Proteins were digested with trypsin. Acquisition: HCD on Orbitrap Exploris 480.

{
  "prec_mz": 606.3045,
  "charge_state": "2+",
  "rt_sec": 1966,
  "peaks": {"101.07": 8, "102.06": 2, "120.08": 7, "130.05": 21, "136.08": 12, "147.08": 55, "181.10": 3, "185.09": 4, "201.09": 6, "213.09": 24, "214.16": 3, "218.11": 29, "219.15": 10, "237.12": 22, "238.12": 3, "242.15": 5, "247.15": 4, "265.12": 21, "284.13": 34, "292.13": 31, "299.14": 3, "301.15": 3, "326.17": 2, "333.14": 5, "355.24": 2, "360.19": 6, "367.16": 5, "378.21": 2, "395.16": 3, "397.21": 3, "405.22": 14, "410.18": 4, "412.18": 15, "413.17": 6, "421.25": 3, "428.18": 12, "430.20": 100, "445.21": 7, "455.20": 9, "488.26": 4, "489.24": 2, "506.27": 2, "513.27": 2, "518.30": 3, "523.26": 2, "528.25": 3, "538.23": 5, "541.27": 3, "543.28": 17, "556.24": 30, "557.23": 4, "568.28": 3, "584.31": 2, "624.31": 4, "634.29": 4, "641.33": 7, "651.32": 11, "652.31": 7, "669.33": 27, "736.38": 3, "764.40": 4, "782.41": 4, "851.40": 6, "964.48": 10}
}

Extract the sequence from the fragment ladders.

For the precursor at m/z 606.3045 in charge state 2+, the neutral mass is 1210.594 Da.

y ladder, read from the C-terminal end, beginning with water plus a proton (19.018):
y1 147.08: +128.06 = Q
y2 218.11: +71.03 = A
y3 333.14: +115.03 = D
y4 430.20: +97.06 = P
y5 543.28: +113.08 = L/I
Mass difference, last y ion to MH+: 668.32 = a gap that this step does not resolve

Stepping through the b ions from the N-terminus, beginning from a proton (1.007):
b2 265.12: +264.11 = a gap that fits T + Y (order open)
b3 428.18: +163.06 = Y
b4 556.24: +128.06 = Q
b5 669.33: +113.09 = L/I
b6 782.41: +113.08 = L/I

These steps get as far as [264.11 Da]YQLLPDAQ, leaving the gaps open. Each L may be isoleucine.

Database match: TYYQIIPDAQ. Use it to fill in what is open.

Gap 264.11 -> TY (264.111)
Calculated mass 1210.587 Da; observed 1210.594 Da.

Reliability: very strong
Labelled peaks:
imm. Q: 101.07
y1-NH3: 130.05
imm. Y: 136.08
y1: 147.08
int PD-CO: 185.09
y2-NH3: 201.09
int PD: 213.09
int QI-CO: 214.16
y2: 218.11
a2: 237.12
int QI: 242.15
b2: 265.12
int PDA: 284.13
int YQ: 292.13
int IPD: 326.17
y3: 333.14
int QII: 355.24
int IPDA: 397.21
int YQI: 405.22
b3-H2O: 410.18
y4-H2O: 412.18
y4-NH3: 413.17
b3: 428.18
y4: 430.20
int YYQ: 455.20
int YQII: 518.30
a4: 528.25
b4-H2O: 538.23
y5: 543.28
b4: 556.24
int YYQI: 568.28
a5: 641.33
b5-H2O: 651.32
b5-NH3: 652.31
b5: 669.33
b6-H2O: 764.40
b6: 782.41